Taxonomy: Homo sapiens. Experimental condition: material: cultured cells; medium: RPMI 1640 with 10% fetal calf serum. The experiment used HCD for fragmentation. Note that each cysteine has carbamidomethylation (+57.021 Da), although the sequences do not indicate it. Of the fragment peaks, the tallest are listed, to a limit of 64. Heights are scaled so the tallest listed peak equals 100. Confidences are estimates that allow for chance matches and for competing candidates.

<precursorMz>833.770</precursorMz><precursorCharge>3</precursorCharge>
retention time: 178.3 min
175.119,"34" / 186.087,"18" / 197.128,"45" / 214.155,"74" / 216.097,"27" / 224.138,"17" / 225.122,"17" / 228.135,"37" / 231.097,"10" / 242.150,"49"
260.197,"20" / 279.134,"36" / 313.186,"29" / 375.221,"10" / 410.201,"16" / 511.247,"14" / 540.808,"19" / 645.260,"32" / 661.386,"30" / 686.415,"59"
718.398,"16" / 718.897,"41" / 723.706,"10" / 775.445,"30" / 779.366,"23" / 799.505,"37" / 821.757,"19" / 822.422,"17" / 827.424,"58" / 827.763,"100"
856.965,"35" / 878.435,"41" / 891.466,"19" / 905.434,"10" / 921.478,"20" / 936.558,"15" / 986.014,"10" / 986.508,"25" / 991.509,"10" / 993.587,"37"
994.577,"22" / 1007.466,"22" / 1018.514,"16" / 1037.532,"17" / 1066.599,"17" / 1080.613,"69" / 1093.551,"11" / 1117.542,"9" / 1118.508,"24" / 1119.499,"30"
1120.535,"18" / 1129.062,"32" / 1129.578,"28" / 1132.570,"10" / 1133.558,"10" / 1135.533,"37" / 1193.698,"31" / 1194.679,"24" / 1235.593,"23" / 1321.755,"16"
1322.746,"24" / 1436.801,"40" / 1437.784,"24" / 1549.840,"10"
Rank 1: QLANTEEYIDGALSGHLGEVLIR with an M+1 precursor
Probability: 0.90
Formula: C109H176N30O37 | Calculated monoisotopic mass: 2497.2813 Da | Protein match: Small nuclear ribonucleoprotein F (SNRPF, P62306) | Location: 43-65 | Taxon: Homo sapiens | Measured neutral mass: 2498.288 Da (M+1 peak) | Order not fixed by the main ion series: Q1-L2, N4-T5, G11-A12, G18-I22
Assignments:
175.119: y1
186.087: int. AN
214.155: a2
216.097: int. NT
224.138: b2-H2O
225.122: b2-NH3
231.097: int. TE
242.150: b2
313.186: b3
410.201: b4-NH3
511.247: b5-NH3
540.808: y10++
661.386: y13++
686.415: y6
718.897: y14++
775.445: y15++
799.505: y7
827.424: parent-H2O+++
827.763: parent-NH3+++
856.965: y16++
921.478: y17++
936.558: y8
986.014: y18++
986.508: y18++ isotope
993.587: y9
1080.613: y10
1093.551: y20++
1129.062: y21++
1193.698: y11
1321.755: y13
1436.801: y14
1549.840: y15